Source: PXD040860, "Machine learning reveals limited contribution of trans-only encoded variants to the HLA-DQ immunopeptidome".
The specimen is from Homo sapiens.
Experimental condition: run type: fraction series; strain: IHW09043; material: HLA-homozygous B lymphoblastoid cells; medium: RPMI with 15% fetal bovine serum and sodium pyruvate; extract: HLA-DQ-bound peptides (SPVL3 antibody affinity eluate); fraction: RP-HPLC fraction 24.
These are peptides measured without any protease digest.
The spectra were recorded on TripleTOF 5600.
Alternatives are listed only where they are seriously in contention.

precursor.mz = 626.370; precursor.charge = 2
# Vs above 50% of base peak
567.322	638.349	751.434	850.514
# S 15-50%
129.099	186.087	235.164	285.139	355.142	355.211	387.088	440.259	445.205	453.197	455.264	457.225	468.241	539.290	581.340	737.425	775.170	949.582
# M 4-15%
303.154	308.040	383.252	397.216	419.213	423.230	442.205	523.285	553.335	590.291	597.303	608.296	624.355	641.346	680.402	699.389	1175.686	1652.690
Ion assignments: 397.22 -> b4, 468.24 -> b5, 581.34 -> b6, 680.40 -> b7, 751.43 -> b8, 850.51 -> b9, 949.58 -> b10, 440.26 -> a5, 553.34 -> a6, 567.32 -> internal-PEGALV
Best hit: IPEGALVAVVGQV (firm, 99%)
Chemical formula: C57H98N14O17; Monoisotopic mass: 1250.7234 Da; Intensity explained: 40%; Bond coverage: 7 of 12; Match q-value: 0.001; From protein: Multidrug resistance-associated protein 1 (ABCC1, P33527); Species: Homo sapiens; Precursor neutral mass: 1250.725 Da; Order not shown by the fragments: I1-G4, G11-V13